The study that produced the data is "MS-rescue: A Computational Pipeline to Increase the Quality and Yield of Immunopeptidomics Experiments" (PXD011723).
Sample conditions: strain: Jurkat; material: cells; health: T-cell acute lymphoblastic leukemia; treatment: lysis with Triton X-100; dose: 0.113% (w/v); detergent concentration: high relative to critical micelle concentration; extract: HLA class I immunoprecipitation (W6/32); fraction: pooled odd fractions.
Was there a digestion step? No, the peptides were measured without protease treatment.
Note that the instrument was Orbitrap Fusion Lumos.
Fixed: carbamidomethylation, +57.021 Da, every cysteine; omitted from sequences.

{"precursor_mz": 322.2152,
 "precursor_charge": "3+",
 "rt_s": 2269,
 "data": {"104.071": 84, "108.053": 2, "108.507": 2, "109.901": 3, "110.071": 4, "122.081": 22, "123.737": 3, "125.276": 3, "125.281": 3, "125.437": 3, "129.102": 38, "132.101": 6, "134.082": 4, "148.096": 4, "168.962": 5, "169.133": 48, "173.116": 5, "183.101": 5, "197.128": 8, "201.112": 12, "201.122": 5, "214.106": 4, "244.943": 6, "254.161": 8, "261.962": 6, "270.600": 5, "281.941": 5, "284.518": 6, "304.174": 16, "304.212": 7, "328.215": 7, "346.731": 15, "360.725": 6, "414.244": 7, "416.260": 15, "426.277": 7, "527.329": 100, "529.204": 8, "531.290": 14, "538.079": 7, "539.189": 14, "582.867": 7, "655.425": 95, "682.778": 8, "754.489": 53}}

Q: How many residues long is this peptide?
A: 9 residues.

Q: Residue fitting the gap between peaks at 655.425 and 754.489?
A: The interval measures 99.064 and matches valine (V), residue mass 99.068.

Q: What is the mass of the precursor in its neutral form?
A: In daltons, 963.624, from (m/z − 1.00728) × 3.

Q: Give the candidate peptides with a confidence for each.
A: LPVKPRAAL
Estimated confidence: 99%

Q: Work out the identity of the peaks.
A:
527.329  y5
655.425  y6
754.489  y7
426.277  y8++
328.215  y6++
132.101  y1
284.518  y8+++